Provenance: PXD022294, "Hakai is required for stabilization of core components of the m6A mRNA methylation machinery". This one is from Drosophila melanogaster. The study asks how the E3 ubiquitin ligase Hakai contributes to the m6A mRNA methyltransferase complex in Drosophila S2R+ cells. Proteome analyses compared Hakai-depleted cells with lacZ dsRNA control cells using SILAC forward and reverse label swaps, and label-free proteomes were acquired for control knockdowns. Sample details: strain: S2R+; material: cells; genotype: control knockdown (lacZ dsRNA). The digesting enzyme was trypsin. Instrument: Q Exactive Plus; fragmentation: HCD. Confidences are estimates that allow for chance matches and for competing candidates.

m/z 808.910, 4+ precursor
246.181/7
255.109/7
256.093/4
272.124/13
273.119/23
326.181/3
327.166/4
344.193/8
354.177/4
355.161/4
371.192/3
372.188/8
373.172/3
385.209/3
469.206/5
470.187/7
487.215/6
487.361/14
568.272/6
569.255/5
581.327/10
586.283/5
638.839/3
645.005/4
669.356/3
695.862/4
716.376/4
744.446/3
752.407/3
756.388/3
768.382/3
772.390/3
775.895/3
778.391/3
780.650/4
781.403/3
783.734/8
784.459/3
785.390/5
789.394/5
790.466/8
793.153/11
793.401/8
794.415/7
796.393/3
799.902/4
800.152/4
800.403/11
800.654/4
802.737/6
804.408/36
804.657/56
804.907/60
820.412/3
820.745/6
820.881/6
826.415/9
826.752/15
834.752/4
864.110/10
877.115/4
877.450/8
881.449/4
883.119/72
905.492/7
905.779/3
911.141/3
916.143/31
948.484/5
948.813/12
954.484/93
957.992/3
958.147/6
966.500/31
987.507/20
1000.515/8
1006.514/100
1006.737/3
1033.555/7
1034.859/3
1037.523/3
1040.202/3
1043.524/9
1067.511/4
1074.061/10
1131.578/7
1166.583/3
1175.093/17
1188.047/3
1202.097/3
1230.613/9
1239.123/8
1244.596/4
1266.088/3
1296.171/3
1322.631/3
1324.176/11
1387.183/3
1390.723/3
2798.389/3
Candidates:
- NTGVDVGLQSDSKPETTLNDKQDSTDLKVK - confident
Molecular formula: C134H226N38O54
Theoretical neutral mass: 3231.6107 Da
Matched intensity: 79%
Bond coverage: 21 of 29
Protein match: Eukaryotic translation initiation factor 4G1, isoform B (eIF4G1, A8DZ29)
Residues: 818-847
Species: Drosophila melanogaster
Measured neutral mass: 3231.611 Da
Order not fixed by the main ion series: S12-K13, P14-T17, S24-D26, L27-K28, V29-K30
Annotated peaks: 246.181: y2, 255.109: b3-H2O, 256.093: b3-NH3, 272.124: int(GVD), 273.119: b3, 344.193: a4, 354.177: b4-H2O, 355.161: b4-NH3, 371.192: int(GVDV), 372.188: b4, 373.172: int(TGVD), 385.209: int(DVGL), 469.206: b5-H2O, 470.187: b5-NH3, 487.215: b5, 487.361: y4, 568.272: b6-H2O, 569.255: b6-NH3, 581.327: y10++, 586.283: b6, 638.839: y11++, 695.862: y12++, 716.376: y19+++, 752.407: y13++, 756.388: b8, 783.734: y21+++, 790.466: y7, 794.415: y14-NH3++, 804.408: prec-H2O++++, 804.657: prec-NH3++++, 804.907: prec-NH3++++ iso1, 826.415: y22+++, 826.752: y22+++ iso1, 864.110: y23+++, 883.119: y24+++, 905.492: y8, 916.143: y25+++, 954.484: y26+++, 957.992: y17-NH3++, 966.500: y17++, 987.507: y27+++, 1006.514: y28+++, 1033.555: y9, 1040.202: y29+++, 1074.061: y19++, 1131.578: y20++, 1166.583: y21-NH3++, 1175.093: y21++, 1230.613: y22-NH3++, 1239.123: y22++, 1324.176: y24++, 1390.723: y12